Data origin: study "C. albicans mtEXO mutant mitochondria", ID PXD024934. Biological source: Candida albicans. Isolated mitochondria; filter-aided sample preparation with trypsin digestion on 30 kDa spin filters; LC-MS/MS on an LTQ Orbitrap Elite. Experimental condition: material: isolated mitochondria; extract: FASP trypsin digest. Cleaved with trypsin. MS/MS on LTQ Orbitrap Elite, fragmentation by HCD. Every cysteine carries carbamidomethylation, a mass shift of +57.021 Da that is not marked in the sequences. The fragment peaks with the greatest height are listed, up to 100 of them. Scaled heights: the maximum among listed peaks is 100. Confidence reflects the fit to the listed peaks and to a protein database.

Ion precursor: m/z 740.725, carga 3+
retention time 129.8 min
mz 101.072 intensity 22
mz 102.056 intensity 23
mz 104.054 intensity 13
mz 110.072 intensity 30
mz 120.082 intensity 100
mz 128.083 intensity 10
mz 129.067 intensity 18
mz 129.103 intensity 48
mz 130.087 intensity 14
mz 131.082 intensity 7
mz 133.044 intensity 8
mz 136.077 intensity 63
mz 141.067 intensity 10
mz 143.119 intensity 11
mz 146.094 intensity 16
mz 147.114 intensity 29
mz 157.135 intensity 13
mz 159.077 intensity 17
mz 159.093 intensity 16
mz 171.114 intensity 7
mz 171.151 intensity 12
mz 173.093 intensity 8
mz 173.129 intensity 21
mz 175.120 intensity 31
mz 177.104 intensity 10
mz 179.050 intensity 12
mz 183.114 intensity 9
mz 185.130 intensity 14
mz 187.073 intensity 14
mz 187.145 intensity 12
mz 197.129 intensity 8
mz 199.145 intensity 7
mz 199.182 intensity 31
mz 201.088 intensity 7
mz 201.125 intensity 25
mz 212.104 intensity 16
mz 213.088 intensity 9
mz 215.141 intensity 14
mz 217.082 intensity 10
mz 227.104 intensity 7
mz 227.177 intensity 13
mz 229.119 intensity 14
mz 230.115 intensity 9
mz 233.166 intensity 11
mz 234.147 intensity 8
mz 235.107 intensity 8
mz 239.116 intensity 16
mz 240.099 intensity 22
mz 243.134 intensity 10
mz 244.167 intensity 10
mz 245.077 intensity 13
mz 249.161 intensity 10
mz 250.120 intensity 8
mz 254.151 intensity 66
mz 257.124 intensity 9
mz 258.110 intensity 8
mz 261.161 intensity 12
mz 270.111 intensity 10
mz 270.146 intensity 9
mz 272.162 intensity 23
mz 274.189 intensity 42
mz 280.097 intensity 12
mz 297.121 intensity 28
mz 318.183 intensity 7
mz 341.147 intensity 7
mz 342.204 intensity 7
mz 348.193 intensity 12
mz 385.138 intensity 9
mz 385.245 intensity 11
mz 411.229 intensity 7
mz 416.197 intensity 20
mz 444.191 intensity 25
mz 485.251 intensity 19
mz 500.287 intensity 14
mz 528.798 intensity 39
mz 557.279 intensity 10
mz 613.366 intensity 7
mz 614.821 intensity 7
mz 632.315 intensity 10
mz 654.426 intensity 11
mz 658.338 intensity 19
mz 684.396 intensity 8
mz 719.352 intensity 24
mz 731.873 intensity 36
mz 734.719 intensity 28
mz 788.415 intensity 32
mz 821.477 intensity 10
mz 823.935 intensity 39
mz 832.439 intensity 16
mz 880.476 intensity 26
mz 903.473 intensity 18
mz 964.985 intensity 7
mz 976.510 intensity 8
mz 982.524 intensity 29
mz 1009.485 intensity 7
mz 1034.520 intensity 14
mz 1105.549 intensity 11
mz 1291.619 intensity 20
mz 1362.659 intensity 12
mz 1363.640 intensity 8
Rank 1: QQGFLALFSGDTGEIRPEVR
Assignment confidence: very strong, 99%
Modified residues: none; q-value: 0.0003; Species: Candida albicans
Fragment assignments: immonium F at 120.082; y2 at 274.189; y15²⁺ at 823.935; y9²⁺ at 528.798; y13²⁺ at 731.873; y14²⁺ at 788.415; y1 at 175.120; y18²⁺ at 982.524; precursor-H2O³⁺ at 734.719; b3-NH3 at 297.121; y16²⁺ at 880.476; b4-NH3 at 444.191; immonium E at 102.056; b2-NH3 at 240.099; a1 at 101.072; y12²⁺ at 658.338; b2-H2O at 239.116; y4 at 500.287; int LFS at 348.193; y6²⁺ at 385.245; b5-NH3 at 557.279; b2 at 257.124; y11²⁺ at 614.821; int GFL at 318.183; b18-H2O²⁺ at 964.985